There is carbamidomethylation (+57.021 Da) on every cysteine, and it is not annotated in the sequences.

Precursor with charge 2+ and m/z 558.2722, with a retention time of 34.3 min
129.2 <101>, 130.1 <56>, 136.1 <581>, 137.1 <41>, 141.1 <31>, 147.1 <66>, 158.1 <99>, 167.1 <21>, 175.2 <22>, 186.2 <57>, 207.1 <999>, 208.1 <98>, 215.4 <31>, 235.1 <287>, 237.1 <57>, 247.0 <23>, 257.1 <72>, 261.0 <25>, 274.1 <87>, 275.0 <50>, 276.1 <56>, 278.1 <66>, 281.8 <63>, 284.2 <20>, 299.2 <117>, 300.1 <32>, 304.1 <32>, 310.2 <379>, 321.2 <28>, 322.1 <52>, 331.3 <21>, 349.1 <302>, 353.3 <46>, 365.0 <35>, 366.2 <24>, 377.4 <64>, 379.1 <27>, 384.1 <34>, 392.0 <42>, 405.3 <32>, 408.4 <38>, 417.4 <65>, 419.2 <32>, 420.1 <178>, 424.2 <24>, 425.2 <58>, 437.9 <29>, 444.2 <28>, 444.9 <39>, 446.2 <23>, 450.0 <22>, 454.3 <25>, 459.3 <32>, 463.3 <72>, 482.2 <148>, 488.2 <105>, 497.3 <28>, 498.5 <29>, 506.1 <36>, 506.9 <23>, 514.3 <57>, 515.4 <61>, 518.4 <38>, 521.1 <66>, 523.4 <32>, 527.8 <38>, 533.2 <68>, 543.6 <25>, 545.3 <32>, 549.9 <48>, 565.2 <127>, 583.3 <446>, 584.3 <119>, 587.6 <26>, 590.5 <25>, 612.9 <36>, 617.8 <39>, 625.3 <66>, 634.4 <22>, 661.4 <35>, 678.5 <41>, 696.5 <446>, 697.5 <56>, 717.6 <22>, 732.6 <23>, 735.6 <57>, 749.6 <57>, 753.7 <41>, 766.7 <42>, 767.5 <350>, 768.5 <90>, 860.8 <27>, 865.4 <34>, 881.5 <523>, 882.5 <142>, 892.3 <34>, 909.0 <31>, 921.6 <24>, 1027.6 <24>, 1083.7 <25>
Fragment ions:
- y1 +K, 147.1
- y2 +Y, 310.2
- y3 +D, 425.2
- y4 +G, 482.2
- y5 +T, 583.3
- y6 +I, 696.5
- y7 +A, 767.5
- y8 +N, 881.5
- b2 +AY, 235.1
- b3 +N, 349.1
- b4 +A, 420.1
- b5 +I, 533.2
- b6 +T, 634.4
- y1-H2O, 129.2
- y5-H2O, 565.2
- b3-H2O, 331.3
- a2, 207.1
- a3, 321.2
- imm Y, 136.1
- y5 isotope, 584.3
- y6 isotope, 697.5
- y7 isotope, 768.5
- y8 isotope, 882.5
ID: AYNAITGDYK (confident, 99%)
Modifications: none
Theoretical neutral mass: 1114.5295 Da
Error: +0.3 ppm
Backbone bonds with an ion: 8 of 9
Order not shown by the fragments: A1-Y2

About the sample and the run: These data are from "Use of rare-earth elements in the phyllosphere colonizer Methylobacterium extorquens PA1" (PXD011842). The sample analysed here came from Methylorubrum extorquens PA1. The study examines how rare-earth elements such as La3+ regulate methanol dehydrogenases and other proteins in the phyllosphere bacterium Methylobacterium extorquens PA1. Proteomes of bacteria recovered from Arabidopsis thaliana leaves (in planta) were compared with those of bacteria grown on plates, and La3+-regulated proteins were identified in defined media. The sample: strain: PA1; material: bacterial cells. For digestion, trypsin was used. For these measurements the instrument was Orbitrap Fusion and fragmentation was done by HCD. Expect fragment mass errors of up to 0.5 m/z.